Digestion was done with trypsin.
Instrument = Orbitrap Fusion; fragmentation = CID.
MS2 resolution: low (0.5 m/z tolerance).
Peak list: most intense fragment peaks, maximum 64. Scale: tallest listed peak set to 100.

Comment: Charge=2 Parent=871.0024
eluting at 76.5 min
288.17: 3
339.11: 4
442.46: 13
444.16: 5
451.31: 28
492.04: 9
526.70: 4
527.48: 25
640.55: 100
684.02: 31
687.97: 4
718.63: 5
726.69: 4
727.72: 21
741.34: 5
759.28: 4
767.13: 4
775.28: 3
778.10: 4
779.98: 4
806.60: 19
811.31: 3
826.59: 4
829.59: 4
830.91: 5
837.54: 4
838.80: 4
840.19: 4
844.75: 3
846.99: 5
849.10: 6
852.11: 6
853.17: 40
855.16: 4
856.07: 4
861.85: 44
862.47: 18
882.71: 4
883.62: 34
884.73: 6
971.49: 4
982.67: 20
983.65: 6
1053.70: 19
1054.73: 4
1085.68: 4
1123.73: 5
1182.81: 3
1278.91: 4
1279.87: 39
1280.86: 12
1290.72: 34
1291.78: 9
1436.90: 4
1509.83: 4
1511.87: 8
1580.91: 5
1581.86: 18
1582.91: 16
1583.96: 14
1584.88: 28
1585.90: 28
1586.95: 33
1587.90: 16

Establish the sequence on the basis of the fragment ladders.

The uncharged mass of the precursor at m/z 871.0024 (2+) is 1739.990 Da.

y series, read from the C-terminus, beginning at water plus a proton (19.018):
y1 451.31: +432.29 = K(+304.21)
y2 883.62: +432.31 = K(+304.21)
y3 982.67: +99.05 = V
y4 1053.70: +71.03 = A
y5 1182.81: +129.11 = E
y6 1279.87: +97.06 = P
Gap from the last y ion to MH+: 461.13 = a stretch of undetermined residues

From a start of one proton (1.007), the b ions read from the N-terminal end:
b? 288.17: +287.16 = possibly M + R, or T + W
b? 759.28: +471.11 = a stretch of undetermined residues
b? 1290.72: +531.44 = possibly K(+304.21) + V
Step from the final b ion to the whole peptide (MH+ - H2O): 432.27 = K(+304.21)

Between the cleavages of b 288.17 and y 1279.87, by the precursor mass: 173.96 = tentatively S + S

Sequence with mass gaps: [gap 287.16][gap 173.96]PEAVK(+304.21)K(+304.21).

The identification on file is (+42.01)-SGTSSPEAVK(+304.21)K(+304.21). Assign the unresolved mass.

- (+42.01)-SGT: calculated 287.112, observed 287.16
- SS: calculated 174.064, observed 173.96
The peptide's calculated mass is 1739.991 Da.

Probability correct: 99%
Fragment annotation:
b3	288.17
b5-H2O	444.16
y1	451.31
y6++	640.55
y7++	684.02
y8++	727.72
b8-H2O	741.34
b8	759.28
y9++	778.10
y10++	806.60
p-H2O++	861.85
y2	883.62
y2 isotope	884.73
y3	982.67
y3 isotope	983.65
y4	1053.70
y4 isotope	1054.73
y5	1182.81
y6	1279.87
y6 isotope	1280.86
b10	1290.72
b10 isotope	1291.78
y8-NH3	1436.90